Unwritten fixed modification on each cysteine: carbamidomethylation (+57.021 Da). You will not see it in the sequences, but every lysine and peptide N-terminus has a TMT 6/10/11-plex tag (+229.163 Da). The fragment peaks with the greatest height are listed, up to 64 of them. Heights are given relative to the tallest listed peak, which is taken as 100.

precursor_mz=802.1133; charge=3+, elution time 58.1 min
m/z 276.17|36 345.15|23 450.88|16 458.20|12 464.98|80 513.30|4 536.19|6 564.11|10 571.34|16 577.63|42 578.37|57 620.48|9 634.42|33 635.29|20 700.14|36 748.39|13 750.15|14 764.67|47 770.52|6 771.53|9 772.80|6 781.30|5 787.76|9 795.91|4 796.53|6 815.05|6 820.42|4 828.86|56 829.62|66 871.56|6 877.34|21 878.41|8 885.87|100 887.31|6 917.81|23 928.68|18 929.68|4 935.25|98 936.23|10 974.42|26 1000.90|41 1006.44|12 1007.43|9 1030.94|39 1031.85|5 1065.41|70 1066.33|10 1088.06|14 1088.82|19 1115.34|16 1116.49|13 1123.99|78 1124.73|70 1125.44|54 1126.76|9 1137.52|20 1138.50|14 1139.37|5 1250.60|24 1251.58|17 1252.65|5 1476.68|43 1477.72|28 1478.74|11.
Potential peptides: {"DILKPEIMEEIVMETR": "99%"}
Modified residues: only the fixed ones; Elemental formula: C100[13C]8H184N22[15N]2O32S2; Calculated mass: 2403.3159 Da; Explained intensity: 63%; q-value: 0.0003; Source protein: Exosome complex component RRP4 (EXOSC2, Q13868); Protein positions: 270-285; Order not fixed by the main ion series: T15-R16
Fragment matches:
276.17: y2
345.15: b1
458.20: b2
464.98: b4++
513.30: b5++
536.19: y4
571.34: b3
634.42: b7++
635.29: y5
700.14: b8++
748.39: y6
764.67: b9++
828.86: b10++
877.34: y7
878.41: y7 iso1
885.87: b11++
917.81: y13++
928.68: b4
929.68: b4 iso1
935.25: b12++
974.42: y14++
1000.90: b13++
1006.44: y8
1007.43: y8 iso1
1030.94: y15++
1065.41: b14++
1126.76: a6
1137.52: y9
1138.50: y9 iso1
1250.60: y10
1251.58: y10 iso1
1476.68: y12
1477.72: y12 iso1

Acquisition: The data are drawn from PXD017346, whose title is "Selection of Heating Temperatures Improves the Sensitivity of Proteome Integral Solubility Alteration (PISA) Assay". Species: Homo sapiens. Sample conditions: material: cell line lysate. Cleaved with trypsin. Mass spectrometer Orbitrap Fusion, fragmentation CID. MS2 resolution: low (0.5 m/z tolerance).